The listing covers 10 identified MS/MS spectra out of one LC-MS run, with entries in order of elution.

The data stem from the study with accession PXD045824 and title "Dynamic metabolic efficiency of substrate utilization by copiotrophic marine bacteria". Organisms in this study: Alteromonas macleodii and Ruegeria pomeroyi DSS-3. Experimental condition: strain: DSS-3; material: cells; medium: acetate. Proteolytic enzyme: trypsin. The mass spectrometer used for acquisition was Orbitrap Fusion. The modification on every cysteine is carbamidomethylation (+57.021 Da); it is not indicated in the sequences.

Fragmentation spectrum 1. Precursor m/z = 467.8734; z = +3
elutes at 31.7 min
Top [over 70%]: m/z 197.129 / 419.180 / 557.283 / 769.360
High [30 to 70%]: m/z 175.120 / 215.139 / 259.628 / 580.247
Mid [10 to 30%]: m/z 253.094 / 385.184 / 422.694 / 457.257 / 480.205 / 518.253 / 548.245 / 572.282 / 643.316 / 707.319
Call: EIAEDHADAM(ox)QR, 0.90
Marked peaks: 175.120 (y1), 215.139 (a2), 422.694 (y7 2+), 457.257 (y4-CH4SO), 480.205 (y8 2+), 548.245 (y10-CH4SO 2+), 572.282 (y5-CH4SO), 580.247 (y10 2+), 643.316 (y6-CH4SO), 707.319 (y6)
Likely interfering peptide: HGSHVLPDSSAHR, charge 3, m/z 467.23; its peaks: 419.180 (b4), 518.253 (b5), 557.283 (y5), 769.360 (y7)

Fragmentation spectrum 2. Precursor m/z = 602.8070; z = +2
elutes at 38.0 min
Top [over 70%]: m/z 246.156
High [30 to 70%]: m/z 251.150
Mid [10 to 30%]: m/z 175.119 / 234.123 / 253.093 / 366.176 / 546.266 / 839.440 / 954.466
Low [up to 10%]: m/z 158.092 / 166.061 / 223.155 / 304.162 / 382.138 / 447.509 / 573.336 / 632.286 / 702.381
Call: LHDHEIVDAR, 0.99
Marked peaks: 158.092 (y1-NH3), 175.119 (y1), 223.155 (a2), 246.156 (y2), 251.150 (b2), 253.093 (int. HD), 366.176 (b3), 382.138 (int. DHE), 546.266 (y9 2+), 573.336 (y5), 632.286 (b5), 702.381 (y6), 839.440 (y7), 954.466 (y8)

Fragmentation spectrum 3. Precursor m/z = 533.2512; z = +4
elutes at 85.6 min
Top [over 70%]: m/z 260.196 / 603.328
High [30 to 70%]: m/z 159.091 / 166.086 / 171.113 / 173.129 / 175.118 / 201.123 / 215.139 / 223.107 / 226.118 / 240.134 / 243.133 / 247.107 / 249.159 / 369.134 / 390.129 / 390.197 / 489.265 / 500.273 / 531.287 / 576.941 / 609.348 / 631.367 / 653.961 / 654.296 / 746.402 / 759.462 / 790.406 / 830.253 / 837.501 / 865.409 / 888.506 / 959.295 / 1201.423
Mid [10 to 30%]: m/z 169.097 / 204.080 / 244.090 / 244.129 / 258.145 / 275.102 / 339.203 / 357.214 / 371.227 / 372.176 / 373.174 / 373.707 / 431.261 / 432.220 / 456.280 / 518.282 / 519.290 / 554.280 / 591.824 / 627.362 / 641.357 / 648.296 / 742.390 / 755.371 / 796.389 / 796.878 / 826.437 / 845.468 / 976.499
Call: AVCAHCDADELEKLEEIK, 0.90
Marked peaks: 171.113 (b2), 260.196 (y2), 369.134 (int. CAH), 371.227 (y3-H2O), 372.176 (int. ELE), 500.273 (y4-H2O), 518.282 (y4), 576.941 (y14 3+), 631.367 (y5), 653.961 (y16 3+), 654.296 (y16 3+ isotope), 759.462 (y6), 888.506 (y7)
Likely interfering peptide: DKLVSSEVRPAVENLVNEK, charge 4, m/z 532.29; its peaks: 244.129 (b2), 357.214 (b3), 390.197 (y3), 456.280 (b4), 489.265 (y4)

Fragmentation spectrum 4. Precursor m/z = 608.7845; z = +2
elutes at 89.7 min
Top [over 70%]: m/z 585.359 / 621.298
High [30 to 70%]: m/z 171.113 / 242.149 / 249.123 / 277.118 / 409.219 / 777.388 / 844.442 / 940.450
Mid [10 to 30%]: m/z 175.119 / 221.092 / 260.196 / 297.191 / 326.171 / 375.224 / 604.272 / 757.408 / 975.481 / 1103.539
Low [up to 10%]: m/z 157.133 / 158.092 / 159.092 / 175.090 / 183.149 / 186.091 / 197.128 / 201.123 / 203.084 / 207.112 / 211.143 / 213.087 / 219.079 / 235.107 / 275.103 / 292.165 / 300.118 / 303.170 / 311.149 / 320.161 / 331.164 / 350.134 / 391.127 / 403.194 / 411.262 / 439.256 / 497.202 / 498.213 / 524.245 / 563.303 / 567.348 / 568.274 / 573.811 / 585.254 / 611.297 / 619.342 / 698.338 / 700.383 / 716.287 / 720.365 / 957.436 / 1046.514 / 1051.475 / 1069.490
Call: FEYGVPDSFR, 0.99
Marked peaks: 158.092 (y1-NH3), 175.119 (y1), 197.128 (int. VP), 207.112 (int. SF-CO), 213.087 (int. PD), 221.092 (int. YG), 235.107 (int. SF), 249.123 (a2), 277.118 (b2), 300.118 (int. PDS), 311.149 (y5 2+), 320.161 (int. YGV), 350.134 (int. EYG), 409.219 (y3), 497.202 (b4), 524.245 (y4), 604.272 (y5-NH3), 621.298 (y5), 720.365 (y6), 777.388 (y7), 940.450 (y8), 1051.475 (y9-H2O), 1069.490 (y9)
Likely interfering peptide: IGAMSGDPLDLK, charge 2, m/z 608.81; its peaks: 171.113 (b2), 242.149 (b3), 260.196 (y2), 375.224 (y3), 585.359 (y5), 700.383 (y6), 757.408 (y7), 844.442 (y8), 957.436 (b10), 975.481 (y9), 1046.514 (y10), 1103.539 (y11)

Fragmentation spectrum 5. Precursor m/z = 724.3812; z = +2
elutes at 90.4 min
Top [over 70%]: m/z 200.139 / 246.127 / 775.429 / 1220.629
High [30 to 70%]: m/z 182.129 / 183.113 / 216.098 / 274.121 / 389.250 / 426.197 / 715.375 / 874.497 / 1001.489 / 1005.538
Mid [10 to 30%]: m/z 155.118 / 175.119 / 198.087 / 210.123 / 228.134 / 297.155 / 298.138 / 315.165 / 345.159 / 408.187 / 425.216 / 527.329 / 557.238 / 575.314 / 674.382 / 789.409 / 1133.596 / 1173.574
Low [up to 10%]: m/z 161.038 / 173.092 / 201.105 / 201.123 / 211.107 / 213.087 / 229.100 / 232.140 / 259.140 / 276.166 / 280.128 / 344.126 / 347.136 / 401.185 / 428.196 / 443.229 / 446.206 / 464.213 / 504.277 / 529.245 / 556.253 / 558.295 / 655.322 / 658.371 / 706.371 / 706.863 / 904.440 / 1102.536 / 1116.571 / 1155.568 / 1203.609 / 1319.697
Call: QVSQMVTVADLTR, 0.99
Marked peaks: 175.119 (y1), 183.113 (int. VT-H2O), 198.087 (int. SQ-H2O), 200.139 (a2), 201.123 (int. VT), 210.123 (b2-H2O), 211.107 (b2-NH3), 216.098 (int. SQ), 228.134 (b2), 259.140 (y2-NH3), 276.166 (y2), 297.155 (b3-H2O), 298.138 (b3-NH3), 315.165 (b3), 347.136 (int. SQM), 389.250 (y3), 425.216 (b4-H2O), 426.197 (b4-NH3), 504.277 (y4), 556.253 (b5-H2O), 557.238 (b5-NH3), 575.314 (y5), 655.322 (b6-H2O), 674.382 (y6), 715.375 (precursor-H2O 2+), 775.429 (y7), 874.497 (y8), 1005.538 (y9), 1116.571 (y10-NH3), 1133.596 (y10), 1155.568 (b11-NH3), 1203.609 (y11-NH3), 1220.629 (y11), 1319.697 (y12)
Likely interfering peptide: CIATPDMMPVVGR, charge 2, m/z 723.85; its peaks: 232.140 (y2), 274.121 (b2), 345.159 (b3), 446.206 (b4), 527.329 (y5), 658.371 (y6), 789.409 (y7), 904.440 (y8), 1001.489 (y9), 1102.536 (y10), 1173.574 (y11)

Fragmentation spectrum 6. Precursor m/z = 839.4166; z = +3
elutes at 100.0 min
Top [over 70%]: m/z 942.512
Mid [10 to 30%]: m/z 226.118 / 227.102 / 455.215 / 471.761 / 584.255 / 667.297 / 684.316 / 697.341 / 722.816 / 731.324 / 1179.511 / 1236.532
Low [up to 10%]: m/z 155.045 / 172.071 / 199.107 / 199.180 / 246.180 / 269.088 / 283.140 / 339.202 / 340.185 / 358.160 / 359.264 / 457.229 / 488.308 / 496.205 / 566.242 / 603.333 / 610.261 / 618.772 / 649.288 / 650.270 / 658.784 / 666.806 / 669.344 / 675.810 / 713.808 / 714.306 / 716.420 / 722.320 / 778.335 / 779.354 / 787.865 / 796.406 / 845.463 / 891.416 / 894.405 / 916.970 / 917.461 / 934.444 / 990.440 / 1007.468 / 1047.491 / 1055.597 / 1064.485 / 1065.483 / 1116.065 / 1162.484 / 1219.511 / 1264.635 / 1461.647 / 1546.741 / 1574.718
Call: GNNGGQRPPEGDGPQIPEIDELVK, 0.99
Marked peaks: 155.045 (b2-NH3), 172.071 (b2), 199.107 (int. PE-CO), 226.118 (int. PQ), 227.102 (int. PE), 246.180 (y2), 269.088 (b3-NH3), 283.140 (int. GPQ), 339.202 (int. PQI), 340.185 (int. IPE), 358.160 (int. EID), 359.264 (y3), 455.215 (int. PEID), 457.229 (int. DELV), 471.761 (y8 2+), 488.308 (y4), 496.205 (int. PPEGD), 584.255 (int. PEIDE), 603.333 (y5), 610.261 (b13-NH3 2+), 618.772 (b13 2+), 658.784 (b14-NH3 2+), 667.297 (b14 2+), 684.316 (b7), 697.341 (int. PEIDEL), 716.420 (y6), 722.320 (b15-H2O 2+), 722.816 (b15-NH3 2+), 731.324 (b15 2+), 779.354 (b16-NH3 2+), 787.865 (b16 2+), 845.463 (y7), 916.970 (y17 2+), 942.512 (y8), 990.440 (b10-NH3), 1007.468 (b10), 1055.597 (y9), 1064.485 (b11), 1116.065 (y21 2+), 1162.484 (b12-NH3), 1179.511 (b12), 1219.511 (b13-NH3), 1236.532 (b13), 1461.647 (b15), 1546.741 (a16), 1574.718 (b16)

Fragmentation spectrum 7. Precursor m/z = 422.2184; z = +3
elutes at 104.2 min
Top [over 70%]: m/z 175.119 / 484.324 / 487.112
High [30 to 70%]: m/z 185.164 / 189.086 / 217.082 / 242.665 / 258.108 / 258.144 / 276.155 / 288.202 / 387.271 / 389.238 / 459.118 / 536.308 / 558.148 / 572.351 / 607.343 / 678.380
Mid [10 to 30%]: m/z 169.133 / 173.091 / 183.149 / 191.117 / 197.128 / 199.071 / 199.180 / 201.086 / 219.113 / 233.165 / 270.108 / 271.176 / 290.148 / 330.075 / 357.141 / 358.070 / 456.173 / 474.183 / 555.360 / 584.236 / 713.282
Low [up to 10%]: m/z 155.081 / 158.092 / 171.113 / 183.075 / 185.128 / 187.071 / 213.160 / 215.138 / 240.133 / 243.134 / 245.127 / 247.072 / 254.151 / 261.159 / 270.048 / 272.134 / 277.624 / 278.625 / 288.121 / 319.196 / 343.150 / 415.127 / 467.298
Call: DTAEGIAAFIEK, 0.99
Marked peaks: 189.086 (a2), 199.071 (b2-H2O), 217.082 (b2), 258.108 (int. AEG), 258.144 (y2-H2O), 270.108 (b3-H2O), 276.155 (y2), 288.121 (b3), 290.148 (int. AAF), 389.238 (y3), 456.173 (b5-H2O), 474.183 (b5), 536.308 (y4), 607.343 (y5), 678.380 (y6)

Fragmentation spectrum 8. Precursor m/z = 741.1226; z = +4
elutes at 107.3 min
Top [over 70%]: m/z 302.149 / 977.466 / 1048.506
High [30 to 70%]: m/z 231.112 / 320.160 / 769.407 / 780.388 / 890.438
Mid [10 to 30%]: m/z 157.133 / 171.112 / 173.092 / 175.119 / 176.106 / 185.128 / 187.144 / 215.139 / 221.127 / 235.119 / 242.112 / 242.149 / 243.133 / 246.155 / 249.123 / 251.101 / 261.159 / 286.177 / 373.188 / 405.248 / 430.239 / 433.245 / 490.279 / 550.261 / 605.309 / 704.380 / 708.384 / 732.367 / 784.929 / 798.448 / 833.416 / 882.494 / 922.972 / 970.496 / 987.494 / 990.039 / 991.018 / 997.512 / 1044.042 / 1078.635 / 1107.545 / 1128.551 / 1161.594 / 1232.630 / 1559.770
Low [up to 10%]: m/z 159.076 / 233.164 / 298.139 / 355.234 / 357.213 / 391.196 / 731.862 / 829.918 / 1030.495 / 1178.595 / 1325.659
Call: ITGTDSNSVLESVVPHFAHGDGPTLPSAR, 0.99
Marked peaks: 175.119 (y1), 187.144 (a2), 215.139 (b2), 246.155 (y2), 286.177 (int. SVV), 430.239 (y4), 731.862 (y14 2+), 732.367 (y14 2+ isotope), 780.388 (y15 2+), 798.448 (y8), 829.918 (y16 2+), 922.972 (y18 2+), 970.496 (y10), 987.494 (y19 2+), 1044.042 (y20 2+), 1107.545 (y11), 1178.595 (y12), 1325.659 (y13), 1559.770 (y15)
Likely interfering peptide: FTALASGEVDMLAR, charge 2, m/z 740.88; its peaks: 249.123 (b2), 320.160 (b3), 433.245 (b4), 490.279 (y4), 605.309 (y5), 704.380 (y6), 833.416 (y7), 890.438 (y8), 977.466 (y9), 1048.506 (y10), 1161.594 (y11), 1232.630 (y12)

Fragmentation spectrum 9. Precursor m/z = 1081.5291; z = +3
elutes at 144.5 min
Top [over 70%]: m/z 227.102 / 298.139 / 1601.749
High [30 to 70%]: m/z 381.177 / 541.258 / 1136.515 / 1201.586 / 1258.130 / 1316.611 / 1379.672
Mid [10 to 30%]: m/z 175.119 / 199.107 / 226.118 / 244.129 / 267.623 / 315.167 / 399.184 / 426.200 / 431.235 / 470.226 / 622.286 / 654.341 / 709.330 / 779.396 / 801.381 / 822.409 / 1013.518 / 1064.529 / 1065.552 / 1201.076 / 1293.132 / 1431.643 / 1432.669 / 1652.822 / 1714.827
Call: STPEATAAILQGMAWLGLDHDGEVISQFER, 0.90
Marked peaks: 175.119 (y1), 226.118 (y3 2+), 244.129 (int. ATA), 298.139 (int. PEA), 315.167 (int. ATAA), 399.184 (int. TPEA), 541.258 (int. PEATAA), 779.396 (y6), 801.381 (y14 2+), 1064.529 (y9), 1065.552 (b11-H2O), 1201.076 (y21 2+), 1201.586 (y21 2+ isotope), 1293.132 (y23 2+), 1316.611 (y11), 1431.643 (y12), 1601.749 (y14), 1714.827 (y15)

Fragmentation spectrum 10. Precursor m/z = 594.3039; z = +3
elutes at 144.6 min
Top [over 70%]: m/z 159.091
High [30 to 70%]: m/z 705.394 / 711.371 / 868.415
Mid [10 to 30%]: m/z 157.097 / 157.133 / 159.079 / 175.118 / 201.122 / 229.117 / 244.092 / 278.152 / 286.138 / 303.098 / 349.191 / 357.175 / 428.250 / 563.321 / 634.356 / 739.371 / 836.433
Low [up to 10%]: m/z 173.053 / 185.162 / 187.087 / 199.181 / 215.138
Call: GVLDGALDGFMAATLAMK, 0.90
Marked peaks: 157.097 (b2), 244.092 (int. DGA), 278.152 (y2), 286.138 (int. LDG), 349.191 (y3), 357.175 (int. LDGA), 563.321 (y5), 634.356 (y6), 705.394 (y7), 836.433 (y8)